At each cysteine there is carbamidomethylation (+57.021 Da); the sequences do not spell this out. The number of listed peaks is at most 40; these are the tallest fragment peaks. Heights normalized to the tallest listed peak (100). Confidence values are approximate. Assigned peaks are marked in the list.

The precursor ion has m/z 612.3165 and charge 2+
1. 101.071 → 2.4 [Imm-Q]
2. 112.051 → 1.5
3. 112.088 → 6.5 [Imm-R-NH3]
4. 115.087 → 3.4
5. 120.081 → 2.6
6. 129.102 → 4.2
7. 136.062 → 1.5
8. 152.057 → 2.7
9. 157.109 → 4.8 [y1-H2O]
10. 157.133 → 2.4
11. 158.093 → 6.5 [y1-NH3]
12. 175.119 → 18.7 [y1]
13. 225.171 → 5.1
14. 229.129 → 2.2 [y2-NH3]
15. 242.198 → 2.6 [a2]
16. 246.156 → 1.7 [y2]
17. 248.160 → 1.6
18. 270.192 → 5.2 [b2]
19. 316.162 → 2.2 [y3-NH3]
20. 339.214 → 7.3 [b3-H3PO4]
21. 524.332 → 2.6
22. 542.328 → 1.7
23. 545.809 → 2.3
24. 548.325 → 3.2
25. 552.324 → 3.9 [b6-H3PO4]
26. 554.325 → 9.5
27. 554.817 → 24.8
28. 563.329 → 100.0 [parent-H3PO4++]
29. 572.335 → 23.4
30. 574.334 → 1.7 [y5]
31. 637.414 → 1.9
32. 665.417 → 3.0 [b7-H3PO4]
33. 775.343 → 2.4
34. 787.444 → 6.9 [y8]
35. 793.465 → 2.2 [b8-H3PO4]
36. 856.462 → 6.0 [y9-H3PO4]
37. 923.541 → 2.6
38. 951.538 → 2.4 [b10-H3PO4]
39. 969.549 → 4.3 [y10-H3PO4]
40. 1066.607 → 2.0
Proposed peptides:
#1 RLS[Phospho]GGVLQSAR (confidence 99%)
Elemental formula: C47H87N18O18P | Bonds covered: 5 of 10 | Protein match: pH-response transcription factor pacc-1 (pacc-1, Q7RVQ8) | Protein positions: 491-501 | Protein's organism: Neurospora crassa | Measured neutral mass: 1222.618 Da

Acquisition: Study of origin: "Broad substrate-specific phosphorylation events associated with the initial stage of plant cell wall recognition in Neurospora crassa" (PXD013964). This sample is of Neurospora crassa origin. Digest: trypsin. Instrument | Q Exactive.